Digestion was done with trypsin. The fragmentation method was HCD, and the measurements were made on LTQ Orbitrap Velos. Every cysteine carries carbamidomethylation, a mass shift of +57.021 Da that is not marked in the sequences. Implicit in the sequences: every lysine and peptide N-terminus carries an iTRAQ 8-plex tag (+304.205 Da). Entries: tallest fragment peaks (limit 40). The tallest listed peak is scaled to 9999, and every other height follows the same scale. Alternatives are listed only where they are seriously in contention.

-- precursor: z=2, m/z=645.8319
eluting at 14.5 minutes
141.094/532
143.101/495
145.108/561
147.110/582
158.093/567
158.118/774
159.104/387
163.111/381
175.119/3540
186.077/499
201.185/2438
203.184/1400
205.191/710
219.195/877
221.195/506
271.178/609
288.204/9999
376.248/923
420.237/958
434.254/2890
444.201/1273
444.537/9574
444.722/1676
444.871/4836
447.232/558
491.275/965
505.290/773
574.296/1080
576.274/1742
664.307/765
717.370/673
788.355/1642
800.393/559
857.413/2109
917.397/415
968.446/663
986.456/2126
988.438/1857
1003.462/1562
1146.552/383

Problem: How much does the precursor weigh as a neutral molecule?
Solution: Take the m/z, subtract 1.00728, multiply what remains by 2, and you get 1289.649 Da.

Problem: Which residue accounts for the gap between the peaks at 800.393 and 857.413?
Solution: gap=57.020; residue=glycine (G); residue mass=57.021

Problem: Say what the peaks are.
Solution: 288.204: y2+; 175.119: y1+; 434.254: b1+; 857.413: y8+; 1003.462: b7+; 574.296: y5+; 491.275: b2+; 717.370: b4+; 271.178: y2-NH3+; 158.093: y1-NH3+; 800.393: y7+

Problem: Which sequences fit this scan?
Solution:
* EGPEGNDIR (99%)